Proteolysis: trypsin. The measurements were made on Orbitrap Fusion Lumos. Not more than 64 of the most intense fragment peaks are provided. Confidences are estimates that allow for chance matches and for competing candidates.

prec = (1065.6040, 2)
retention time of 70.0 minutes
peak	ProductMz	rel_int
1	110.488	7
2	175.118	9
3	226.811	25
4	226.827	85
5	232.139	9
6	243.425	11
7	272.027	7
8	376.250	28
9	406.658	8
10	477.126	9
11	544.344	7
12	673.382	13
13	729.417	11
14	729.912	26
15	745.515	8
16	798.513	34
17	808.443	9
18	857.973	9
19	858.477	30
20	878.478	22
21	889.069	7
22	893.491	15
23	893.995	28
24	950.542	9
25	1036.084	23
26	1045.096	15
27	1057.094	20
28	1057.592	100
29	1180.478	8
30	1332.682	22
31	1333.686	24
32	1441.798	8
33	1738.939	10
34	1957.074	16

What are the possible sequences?
(tmtpro)-APAEPQRYDAVLVAIGR (prob. 0.99)

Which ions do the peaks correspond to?
175.118 y1, 232.139 y2, 376.250 b1, 544.344 b3, 673.382 b4, 729.417 y13++, 798.513 y8, 808.443 b12++, 857.973 b13++, 893.491 b14++, 893.995 b14++ isotope, 1057.094 p-NH3++, 1332.682 b9, 1333.686 b9 isotope

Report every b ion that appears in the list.
b1, b3, b4, b9, b12, b13 and b14.

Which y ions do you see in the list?
y1, y2, y8 and y13.